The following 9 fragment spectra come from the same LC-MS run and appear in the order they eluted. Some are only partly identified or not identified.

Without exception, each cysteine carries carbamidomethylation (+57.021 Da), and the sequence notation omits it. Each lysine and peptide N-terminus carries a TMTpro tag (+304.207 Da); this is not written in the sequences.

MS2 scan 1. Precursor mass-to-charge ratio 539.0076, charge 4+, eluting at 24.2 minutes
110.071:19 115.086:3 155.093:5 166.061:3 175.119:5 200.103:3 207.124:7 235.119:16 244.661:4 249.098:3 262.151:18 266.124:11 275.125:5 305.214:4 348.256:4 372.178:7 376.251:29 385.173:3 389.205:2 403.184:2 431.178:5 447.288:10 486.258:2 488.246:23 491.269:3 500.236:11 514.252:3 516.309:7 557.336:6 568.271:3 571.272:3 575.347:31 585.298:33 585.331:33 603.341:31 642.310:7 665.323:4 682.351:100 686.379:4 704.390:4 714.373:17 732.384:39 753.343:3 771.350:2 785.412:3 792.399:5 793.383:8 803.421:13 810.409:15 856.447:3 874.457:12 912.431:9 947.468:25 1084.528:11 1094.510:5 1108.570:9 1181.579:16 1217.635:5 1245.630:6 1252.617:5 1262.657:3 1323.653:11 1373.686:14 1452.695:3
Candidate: AAS[+79.9663]SEAAPHHQPPPESR, probability 75% or AASS[+79.9663]EAAPHHQPPPESR, probability 25%
The fragments leave the site open.
Protein match: Striated muscle-specific serine/threonine-protein kinase (Speg, Q63638)
Ions assigned for the leading candidate:
Imm-H 110.071
y1 175.119
internal-PH-CO 207.124
internal-PH 235.119
y2 262.151
internal-HQ 266.124
internal-HH 275.125
whole tag 305.214
a1 348.256
internal-PHH 372.178
b1 376.251
internal-HHQ 403.184
b2 447.288
y4 488.246
internal-PHHQ 500.236
b3-H3PO4 516.309
y5-NH3 568.271
y5 585.298
b4-H3PO4 603.341
y6-NH3 665.323
y6 682.351
b5-H3PO4 732.384
y7-H2O 792.399
y7-NH3 793.383
b6-H3PO4 803.421
y7 810.409
b7-H3PO4 874.457
y8 947.468
y9 1084.528
b9-H3PO4 1108.570
y10 1181.579
b10-H3PO4 1245.630
y11 1252.617
y12 1323.653
b11-H3PO4 1373.686
y13 1452.695

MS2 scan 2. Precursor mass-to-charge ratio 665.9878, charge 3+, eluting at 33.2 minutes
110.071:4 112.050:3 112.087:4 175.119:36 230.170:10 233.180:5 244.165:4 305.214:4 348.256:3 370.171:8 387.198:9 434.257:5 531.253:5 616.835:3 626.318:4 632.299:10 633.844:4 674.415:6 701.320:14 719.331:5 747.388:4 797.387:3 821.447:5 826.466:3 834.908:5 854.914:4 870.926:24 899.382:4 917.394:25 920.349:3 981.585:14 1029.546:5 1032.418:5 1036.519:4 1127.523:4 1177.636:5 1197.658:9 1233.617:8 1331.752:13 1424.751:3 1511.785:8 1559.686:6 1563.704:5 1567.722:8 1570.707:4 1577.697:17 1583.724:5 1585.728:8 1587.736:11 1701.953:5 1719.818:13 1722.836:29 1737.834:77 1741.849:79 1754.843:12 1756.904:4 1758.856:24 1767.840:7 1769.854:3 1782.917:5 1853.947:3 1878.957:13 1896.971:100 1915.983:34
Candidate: EKDTDS[+79.9663]TGSPDR, probability 95%
PTMs: phosphorylation on S6
Molecular formula: C66[13C]14H133N18[15N]4O34P
Cleavages seen: 7 of 11
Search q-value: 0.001
Protein match: SH3-containing GRB2-like protein 3-interacting protein 1 (Sgip1, P0DJJ3)
Ions assigned:
Imm-R-NH3 112.087
y1 175.119
whole tag 305.214
y3-NH3 370.171
y3 387.198
b1 434.257
y5 531.253
y6 632.299
b6-H3PO4++ 633.844
y7-H3PO4 701.320
y9-H3PO4 917.394
b3 981.585
y10-H3PO4 1032.418
b5 1197.658
b8-H3PO4 1424.751
b9-H3PO4 1511.785

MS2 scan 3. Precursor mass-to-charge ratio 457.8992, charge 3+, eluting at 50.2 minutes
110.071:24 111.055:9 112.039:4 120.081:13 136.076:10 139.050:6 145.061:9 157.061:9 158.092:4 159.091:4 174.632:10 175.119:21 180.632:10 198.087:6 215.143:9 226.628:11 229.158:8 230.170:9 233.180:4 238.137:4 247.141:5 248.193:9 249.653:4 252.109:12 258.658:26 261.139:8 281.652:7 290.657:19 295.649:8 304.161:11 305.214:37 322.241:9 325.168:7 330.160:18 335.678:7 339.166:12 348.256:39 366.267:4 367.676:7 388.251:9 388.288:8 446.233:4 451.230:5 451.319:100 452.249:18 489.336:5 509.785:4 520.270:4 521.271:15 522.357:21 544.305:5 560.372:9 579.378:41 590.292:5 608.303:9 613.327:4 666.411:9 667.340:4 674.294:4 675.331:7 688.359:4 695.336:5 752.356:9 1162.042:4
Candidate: M[+15.9949]S[+79.9663]SSGAK, probability 90% or M[+15.9949]SS[+79.9663]SGAK, probability 10%
The fragments leave the site open.
PTMs: oxidation on M1 and phosphorylation on S2
Molecular formula: C41[13C]14H97N10[15N]4O21PS
Cleavages seen: 5 of 6
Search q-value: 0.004
Protein match: 2',3'-cyclic-nucleotide 3'-phosphodiesterase (Cnp, P13233)
Ions assigned for the leading candidate:
whole tag 305.214
y1 451.319
b1 452.249
b2-H3PO4 521.271
y2 522.357
y3 579.378
b3-H3PO4 608.303
y4 666.411
b4-H3PO4 695.336
b5-H3PO4 752.356

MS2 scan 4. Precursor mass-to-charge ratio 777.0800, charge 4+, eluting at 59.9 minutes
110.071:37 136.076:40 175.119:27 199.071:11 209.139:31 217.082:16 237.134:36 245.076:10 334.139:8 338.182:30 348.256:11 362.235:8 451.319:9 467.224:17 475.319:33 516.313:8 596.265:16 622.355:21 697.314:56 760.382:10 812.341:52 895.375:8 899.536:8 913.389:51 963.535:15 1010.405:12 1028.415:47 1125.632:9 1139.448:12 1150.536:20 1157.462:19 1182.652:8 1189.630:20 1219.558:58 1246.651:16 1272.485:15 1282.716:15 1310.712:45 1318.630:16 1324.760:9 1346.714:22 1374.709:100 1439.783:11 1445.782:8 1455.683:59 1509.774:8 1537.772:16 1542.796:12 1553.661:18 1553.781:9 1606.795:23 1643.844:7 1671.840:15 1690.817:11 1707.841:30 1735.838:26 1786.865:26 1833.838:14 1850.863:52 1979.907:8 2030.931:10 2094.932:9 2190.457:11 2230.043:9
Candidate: GLM[+15.9949]AGGRPEGQYS[+79.9663]EDEDTDTEEYR, probability 99%
PTMs: oxidation on M3 and phosphorylation on S13
Molecular formula: C118[13C]7H191N32[15N]2O54PS
Cleavages seen: 18 of 23
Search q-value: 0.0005
Protein match: Chaperone Ric-8A (Ric8a, Q80ZG1)
Ions assigned:
Imm-Y 136.076
y1 175.119
internal-DT-H2O 199.071
internal-DT 217.082
internal-ED 245.076
y2 338.182
b1 362.235
y3 467.224
b2 475.319
y4 596.265
b3 622.355
y5 697.314
b12-H2O++ 760.382
y6 812.341
y7-H2O 895.375
b7-CH4SO 899.536
y7 913.389
b7 963.535
y8-H2O 1010.405
y8 1028.415
b9-CH4SO 1125.632
y9-H2O 1139.448
y9 1157.462
b10-CH4SO 1182.652
b9 1189.630
b10 1246.651
y10 1272.485
b11-CH4SO 1310.712
a11 1346.714
b11 1374.709
a12 1509.774
b12 1537.772
b13-H3PO4 1606.795
b14-H3PO4 1735.838
b15-H3PO4 1850.863
b16-H3PO4 1979.907
b17-H3PO4 2094.932

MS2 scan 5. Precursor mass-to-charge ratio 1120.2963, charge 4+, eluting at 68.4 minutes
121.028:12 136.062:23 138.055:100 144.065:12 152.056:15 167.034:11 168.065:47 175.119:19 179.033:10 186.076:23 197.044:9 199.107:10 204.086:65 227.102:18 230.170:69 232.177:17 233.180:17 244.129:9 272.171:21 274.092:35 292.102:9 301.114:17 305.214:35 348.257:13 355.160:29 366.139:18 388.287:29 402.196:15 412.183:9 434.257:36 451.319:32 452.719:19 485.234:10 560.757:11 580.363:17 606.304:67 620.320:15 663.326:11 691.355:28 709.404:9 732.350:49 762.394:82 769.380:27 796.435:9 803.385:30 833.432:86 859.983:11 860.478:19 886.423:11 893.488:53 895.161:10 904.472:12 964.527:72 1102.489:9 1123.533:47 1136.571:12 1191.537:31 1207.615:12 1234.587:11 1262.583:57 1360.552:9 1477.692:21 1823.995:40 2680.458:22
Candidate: EGDGS[+79.9663]ATTDAAPATS[+79.9663]PKAEEPSKAGDAPSEEK, probability 85% or EGDGS[+79.9663]ATTDAAPAT[+79.9663]SPKAEEPSKAGDAPSEEK, probability 10%
The fragments leave the site open.
PTMs: phosphorylation on S5 and phosphorylation on S15
Molecular formula: C158[13C]28H303N39[15N]8O74P2
Cleavages seen: 13 of 31
Protein match: Neuromodulin (Gap43, P07936)
Ions assigned for the leading candidate:
whole tag 305.214
internal-DAAP 355.160
b1 434.257
y1 451.319
y2 580.363
b3 606.304
b4 663.326
y3 709.404
b5-H3PO4 732.350
y4 796.435
b6-H3PO4 803.385
internal-PSKAGD 860.478
y5 893.488
y6 964.527
y8 1136.571
b10-H3PO4 1191.537
y9 1207.615
b11-H3PO4 1262.583
b11 1360.552
y12 1823.995

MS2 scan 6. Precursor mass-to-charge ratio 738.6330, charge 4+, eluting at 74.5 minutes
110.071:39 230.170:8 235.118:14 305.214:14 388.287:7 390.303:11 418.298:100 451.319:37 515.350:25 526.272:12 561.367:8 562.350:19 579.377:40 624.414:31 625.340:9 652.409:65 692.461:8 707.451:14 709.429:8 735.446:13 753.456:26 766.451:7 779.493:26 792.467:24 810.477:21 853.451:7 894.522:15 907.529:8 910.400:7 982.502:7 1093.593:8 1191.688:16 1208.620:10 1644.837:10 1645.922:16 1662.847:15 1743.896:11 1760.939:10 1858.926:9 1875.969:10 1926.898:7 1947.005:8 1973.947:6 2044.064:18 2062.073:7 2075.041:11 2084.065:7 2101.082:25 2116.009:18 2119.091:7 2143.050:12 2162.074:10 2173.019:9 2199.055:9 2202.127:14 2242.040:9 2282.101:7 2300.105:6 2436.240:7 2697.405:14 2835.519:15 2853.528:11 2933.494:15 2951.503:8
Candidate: LPHTGPADDGATRS[+79.9663]PSIDSIQK, probability 95% or LPHTGPADDGAT[+79.9663]RSPSIDSIQK, probability 5%
The fragments leave the site open.
PTMs: phosphorylation on S14
Molecular formula: C111[13C]14H206N31[15N]4O44P
Cleavages seen: 15 of 21
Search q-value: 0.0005
Protein match: Plakophilin 4 (Pkp4, F1M2K6)
Ions assigned for the leading candidate:
Imm-H 110.071
internal-PH 235.118
whole tag 305.214
a1 390.303
b1 418.298
y1 451.319
b2 515.350
y2-H2O 561.367
y2-NH3 562.350
y2 579.377
a3 624.414
b3 652.409
y3 692.461
b4-H2O 735.446
b4 753.456
y4 779.493
b5-H2O 792.467
b5 810.477
y5 894.522
b6 907.529
b8 1093.593
y8 1191.688
b9 1208.620
y13-H3PO4 1645.922
b14-H3PO4 1662.847
y13 1743.896
y14-H3PO4 1760.939
y14 1858.926
y15-H3PO4 1875.969
b16-H2O 1926.898
y16-H3PO4 1947.005
y15 1973.947
y17-H3PO4 2044.064
b18-H3PO4 2075.041
y18-H3PO4 2101.082
b19-H3PO4 2162.074
b18 2173.019
y18 2199.055
y19-H3PO4 2202.127
b19-H2O 2242.040
y19-H2O 2282.101
y19 2300.105
y21-H3PO4 2436.240
prec 2951.503

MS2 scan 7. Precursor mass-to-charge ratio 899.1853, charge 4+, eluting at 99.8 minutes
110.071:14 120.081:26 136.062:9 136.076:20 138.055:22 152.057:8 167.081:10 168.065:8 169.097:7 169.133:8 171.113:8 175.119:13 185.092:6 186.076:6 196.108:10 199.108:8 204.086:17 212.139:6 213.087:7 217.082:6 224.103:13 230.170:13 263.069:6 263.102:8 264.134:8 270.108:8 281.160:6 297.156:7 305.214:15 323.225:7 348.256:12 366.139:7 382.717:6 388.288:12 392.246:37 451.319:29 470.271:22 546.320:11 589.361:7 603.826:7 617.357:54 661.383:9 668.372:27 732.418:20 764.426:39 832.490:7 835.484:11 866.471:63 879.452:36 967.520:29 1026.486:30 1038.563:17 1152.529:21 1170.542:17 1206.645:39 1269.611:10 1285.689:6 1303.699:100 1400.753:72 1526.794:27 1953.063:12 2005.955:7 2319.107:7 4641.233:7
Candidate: SPGAFDM[+15.9949]SGVGGSLAESVGS[+79.9663]PPPAATPTPTPPTR, probability 85% or SPGAFDM[+15.9949]SGVGGS[+79.9663]LAESVGSPPPAATPTPTPPTR, probability 10%
The fragments leave the site open.
PTMs: oxidation on M7 and phosphorylation on S20
Molecular formula: C146[13C]7H243N38[15N]2O55PS
Cleavages seen: 17 of 33
Protein match: Epsin-1 (Epn1, O88339)
Ions assigned for the leading candidate:
Imm-F 120.081
internal-PA 169.097
internal-TP-CO 171.113
y1 175.119
internal-TP 199.108
internal-ES 217.082
internal-DM[+15.9949] 263.069
internal-FD 263.102
whole tag 305.214
b1 392.246
y4 470.271
b3 546.320
a4 589.361
y12++ 603.826
b4 617.357
y6 668.372
b5 764.426
y8 866.471
b6 879.452
y9 967.520
b7 1026.486
y10 1038.563
b9-H2O 1152.529
b9 1170.542
y12 1206.645
b10 1269.611
y13-H2O 1285.689
y13 1303.699
y14 1400.753
y16-H3PO4 1526.794

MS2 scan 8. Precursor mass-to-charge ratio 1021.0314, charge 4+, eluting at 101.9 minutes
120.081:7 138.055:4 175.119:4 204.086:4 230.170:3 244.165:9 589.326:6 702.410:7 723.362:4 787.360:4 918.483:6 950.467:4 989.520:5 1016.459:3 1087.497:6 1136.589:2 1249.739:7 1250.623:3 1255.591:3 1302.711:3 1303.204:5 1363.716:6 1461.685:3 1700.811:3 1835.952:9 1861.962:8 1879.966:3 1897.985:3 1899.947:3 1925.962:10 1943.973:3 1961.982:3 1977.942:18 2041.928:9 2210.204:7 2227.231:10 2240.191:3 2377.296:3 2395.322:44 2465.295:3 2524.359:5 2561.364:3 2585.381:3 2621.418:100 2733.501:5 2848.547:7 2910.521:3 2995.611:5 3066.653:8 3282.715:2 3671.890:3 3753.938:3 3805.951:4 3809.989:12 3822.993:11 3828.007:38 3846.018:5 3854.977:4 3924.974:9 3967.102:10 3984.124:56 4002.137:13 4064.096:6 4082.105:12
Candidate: S[+79.9663]QSLTNAFNLPEPAPPRPSLSQDEVKAETIR, probability 55% or SQS[+79.9663]LTNAFNLPEPAPPRPSLSQDEVKAETIR, probability 25% or SQSLT[+79.9663]NAFNLPEPAPPRPSLSQDEVKAETIR, probability 10%
The fragments leave the site open.
Protein match: Synapsin-1 (Syn1, P09951)
Ions assigned for the leading candidate:
Imm-F 120.081
y1 175.119
y5 589.326
b4-H3PO4 702.410
y8 1249.739
y17-NH3 2210.204
y17 2227.231
y19-H2O 2377.296
y19 2395.322
y20 2524.359
y21 2621.418
y23 2848.547
y24 2995.611
y25 3066.653

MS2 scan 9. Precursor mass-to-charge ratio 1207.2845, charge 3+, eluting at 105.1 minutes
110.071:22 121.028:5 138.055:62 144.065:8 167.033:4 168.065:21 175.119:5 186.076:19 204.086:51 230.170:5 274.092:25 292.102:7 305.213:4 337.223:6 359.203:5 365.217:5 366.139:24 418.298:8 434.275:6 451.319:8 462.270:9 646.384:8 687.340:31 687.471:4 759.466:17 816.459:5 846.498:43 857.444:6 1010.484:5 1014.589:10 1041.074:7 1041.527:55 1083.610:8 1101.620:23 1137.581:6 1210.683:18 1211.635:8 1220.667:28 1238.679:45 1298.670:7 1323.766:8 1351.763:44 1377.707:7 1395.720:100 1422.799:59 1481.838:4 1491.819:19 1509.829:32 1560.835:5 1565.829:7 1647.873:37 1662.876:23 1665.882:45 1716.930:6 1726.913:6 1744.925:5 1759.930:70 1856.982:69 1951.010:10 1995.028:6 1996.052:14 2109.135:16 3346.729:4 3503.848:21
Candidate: LNNLSPASHLASSS[+79.9663]PPPGLPSGLPSGLPSGSPSR, probability 90% or LNNLSPASHLASS[+79.9663]SPPPGLPSGLPSGLPSGSPSR, probability 10%
The fragments leave the site open.
PTMs: phosphorylation on S14
Molecular formula: C148[13C]7H253N42[15N]2O53P
Cleavages seen: 22 of 33
Ions assigned for the leading candidate:
Imm-H 110.071
y1 175.119
whole tag 305.213
y3 359.203
internal-PPGL 365.217
b1 418.298
internal-PPPGL 462.270
b3 646.384
y7 687.340
b4 759.466
b5 846.498
y9 857.444
b7 1014.589
y11 1041.527
b8-H2O 1083.610
b8 1101.620
y12-NH3 1137.581
a9 1210.683
y13 1211.635
b9-H2O 1220.667
b9 1238.679
y14 1298.670
a10 1323.766
b10 1351.763
y15-H2O 1377.707
y15 1395.720
b11 1422.799
a12 1481.838
b12-H2O 1491.819
b12 1509.829
y17 1565.829
y18 1662.876
b14-H3PO4 1665.882
y19 1759.930
y20 1856.982

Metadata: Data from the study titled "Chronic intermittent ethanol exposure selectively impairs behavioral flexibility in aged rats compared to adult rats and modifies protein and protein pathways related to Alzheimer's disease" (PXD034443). Taxon: Rattus norvegicus. Sample details: material: hippocampus; time: aged (70 weeks old at start); extract: phosphopeptide enrichment; tmt mix: ethanol gavage and water gavage rats; fraction: 11. Protease used: trypsin. Measurements were performed with Q Exactive HF as the instrument.